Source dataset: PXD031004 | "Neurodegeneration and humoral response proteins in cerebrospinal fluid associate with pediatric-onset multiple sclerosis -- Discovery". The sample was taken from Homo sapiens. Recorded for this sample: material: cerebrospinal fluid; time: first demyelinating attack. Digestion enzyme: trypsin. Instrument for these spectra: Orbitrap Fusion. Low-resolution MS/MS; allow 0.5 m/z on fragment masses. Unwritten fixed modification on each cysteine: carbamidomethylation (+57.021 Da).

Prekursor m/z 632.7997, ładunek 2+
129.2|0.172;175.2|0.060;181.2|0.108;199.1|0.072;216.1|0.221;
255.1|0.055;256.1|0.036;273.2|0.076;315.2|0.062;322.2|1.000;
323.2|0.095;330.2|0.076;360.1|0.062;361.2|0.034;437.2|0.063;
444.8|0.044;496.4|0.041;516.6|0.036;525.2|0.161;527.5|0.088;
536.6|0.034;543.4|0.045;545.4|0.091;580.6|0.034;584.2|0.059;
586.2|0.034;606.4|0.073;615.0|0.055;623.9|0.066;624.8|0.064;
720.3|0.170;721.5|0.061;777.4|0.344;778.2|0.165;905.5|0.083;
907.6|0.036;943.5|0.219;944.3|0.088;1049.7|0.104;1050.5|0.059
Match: SQGSKGPGEDFR
Confidence: very high, 99%
Formula: C52H81N17O20
Calculated mass: 1263.5844 Da
Error: +0.4 ppm
Matched intensity: 72%
From protein: Prostaglandin-H2 D-isomerase (PTGDS, P41222)
Location: 133-144
Termini: one end was not made by the enzyme
Order not fixed by the main ion series: S1-Q2, P7-E9
Peak assignments: 175.2 [y1 +R], 322.2 [y2 +F], 437.2 [y3 +D], 720.3 [y6 +PGE], 777.4 [y7 +G], 905.5 [y8 +K], 1049.7 [y10 +GS], 525.2 [y10²⁺], 216.1 [b2 +SQ], 273.2 [b3 +G], 360.1 [b4 +S], 545.4 [b6 +KG], 943.5 [b10], 199.1 [b2-NH3], 255.1 [b3-H2O], 623.9 [parent-H2O²⁺], 721.5 [y6 iso1], 778.2 [y7 iso1], 944.3 [b10 iso1], 1050.5 [y10 iso1]